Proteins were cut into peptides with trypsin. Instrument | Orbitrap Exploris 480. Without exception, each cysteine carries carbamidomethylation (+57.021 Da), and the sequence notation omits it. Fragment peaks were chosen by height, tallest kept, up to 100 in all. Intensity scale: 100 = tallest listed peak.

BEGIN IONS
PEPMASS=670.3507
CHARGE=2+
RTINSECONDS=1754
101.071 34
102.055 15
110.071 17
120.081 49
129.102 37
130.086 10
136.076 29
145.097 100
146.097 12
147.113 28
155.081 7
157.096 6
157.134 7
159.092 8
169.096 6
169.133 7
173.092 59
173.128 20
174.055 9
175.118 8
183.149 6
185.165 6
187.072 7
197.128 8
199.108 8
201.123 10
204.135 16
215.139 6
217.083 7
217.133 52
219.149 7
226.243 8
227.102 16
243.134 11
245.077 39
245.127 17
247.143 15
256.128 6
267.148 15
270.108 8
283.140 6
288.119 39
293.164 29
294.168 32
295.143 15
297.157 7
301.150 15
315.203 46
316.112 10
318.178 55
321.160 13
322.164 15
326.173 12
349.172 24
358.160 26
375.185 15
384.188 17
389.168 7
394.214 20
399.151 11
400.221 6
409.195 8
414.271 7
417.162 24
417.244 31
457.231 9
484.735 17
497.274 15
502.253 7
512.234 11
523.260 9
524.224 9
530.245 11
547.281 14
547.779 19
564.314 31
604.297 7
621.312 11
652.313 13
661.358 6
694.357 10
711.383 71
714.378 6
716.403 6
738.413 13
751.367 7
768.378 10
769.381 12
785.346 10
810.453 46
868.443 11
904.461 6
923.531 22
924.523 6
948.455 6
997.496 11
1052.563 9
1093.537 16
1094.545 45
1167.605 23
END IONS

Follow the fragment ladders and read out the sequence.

At charge 2+, a precursor m/z of 670.3507 gives a neutral mass of 1338.687 Da.

y series | from C-terminus | start H2O + H+ (19.018):
y1 147.113: +128.095 = K
y2 204.135: +57.022 = G
y3 318.178: +114.043 = N
y4 417.244: +99.066 = V
y5 564.314: +147.070 = F
y6 711.383: +147.069 = F
y7 810.453: +99.070 = V
y8 923.531: +113.078 = L/I
y10 1167.605: +244.074 = a mass that would fit D + E, or M(+15.99) + P
Whole peptide (MH+) minus the last y ion: 172.09 = a mass that would fit A + T

The b ions, taken from the N-terminus, build up from a proton (1.007):
b2 173.092: +172.085 = a mass that would fit A + T
b3 288.119: +115.027 = D
b4 417.162: +129.043 = E
b5 530.245: +113.083 = L/I

That gives [172.085]DELVFFVNGK; these steps do not settle the rest. Read L as L or I.

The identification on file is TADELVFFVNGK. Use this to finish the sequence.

TA accounts for the 172.085 gap (calc. 172.085).
Peptide mass: 1338.682 Da (calculated).

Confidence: 99%
Peak assignments:
102.055	imm E
120.081	imm F
129.102	y1-H2O
130.086	y1-NH3
145.097	a2
147.113	y1
155.081	b2-H2O
173.092	b2
204.135	y2
270.108	b3-H2O
288.119	b3
301.150	y3-NH3
316.112	int(ADE)
318.178	y3
358.160	int(DEL)
389.168	a4
394.214	int(VFF)
399.151	b4-H2O
400.221	y4-NH3
417.162	b4
417.244	y4
457.231	int(DELV)
502.253	a5
512.234	b5-H2O
530.245	b5
564.314	y5
694.357	y6-NH3
711.383	y6
810.453	y7
923.531	y8
1167.605	y10